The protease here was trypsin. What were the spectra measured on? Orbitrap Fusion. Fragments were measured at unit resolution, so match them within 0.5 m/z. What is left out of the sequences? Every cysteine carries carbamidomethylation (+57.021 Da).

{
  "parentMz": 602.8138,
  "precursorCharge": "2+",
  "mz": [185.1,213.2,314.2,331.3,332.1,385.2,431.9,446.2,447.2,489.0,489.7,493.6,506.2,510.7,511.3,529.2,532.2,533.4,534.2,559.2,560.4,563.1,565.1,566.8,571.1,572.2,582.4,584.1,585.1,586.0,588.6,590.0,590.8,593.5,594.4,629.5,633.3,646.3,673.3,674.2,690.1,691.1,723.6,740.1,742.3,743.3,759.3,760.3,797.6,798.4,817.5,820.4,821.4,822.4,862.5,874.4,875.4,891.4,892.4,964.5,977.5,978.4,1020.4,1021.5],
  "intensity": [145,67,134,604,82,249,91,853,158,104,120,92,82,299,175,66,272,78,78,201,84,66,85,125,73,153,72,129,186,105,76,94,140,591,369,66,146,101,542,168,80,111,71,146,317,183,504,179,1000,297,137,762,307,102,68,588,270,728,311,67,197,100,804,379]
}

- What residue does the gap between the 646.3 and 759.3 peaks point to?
  The step is 113.0; leucine or isoleucine (L/I) has residue mass 113.1 and matches it.

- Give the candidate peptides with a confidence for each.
  ALEAFNLDPSK
ID confidence: almost certain, 99%
Could also be: none

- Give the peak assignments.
  185.1	b2
314.2	b3
331.3	y3
385.2	b4
446.2	y4
447.2	y4 iso1
510.7	y9²⁺
532.2	b5
533.4	b5 iso1
559.2	y5
593.5	p-H2O²⁺
646.3	b6
673.3	y6
674.2	y6 iso1
759.3	b7
760.3	b7 iso1
820.4	y7
821.4	y7 iso1
874.4	b8
875.4	b8 iso1
891.4	y8
892.4	y8 iso1
1020.4	y9
1021.5	y9 iso1

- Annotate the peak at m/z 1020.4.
  Peak at m/z 1020.4, assigned y9: the last 9 residues (EAFNLDPSK), charge 1+.

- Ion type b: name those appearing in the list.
  b2, b3, b4, b5, b6, b7 and b8.

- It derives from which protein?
  Serine hydroxymethyltransferase (KP509_37G044200, A0A8T2Q8E3), residues 135 to 145.

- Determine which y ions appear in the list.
  y3, y4, y5, y6, y7, y8 and y9.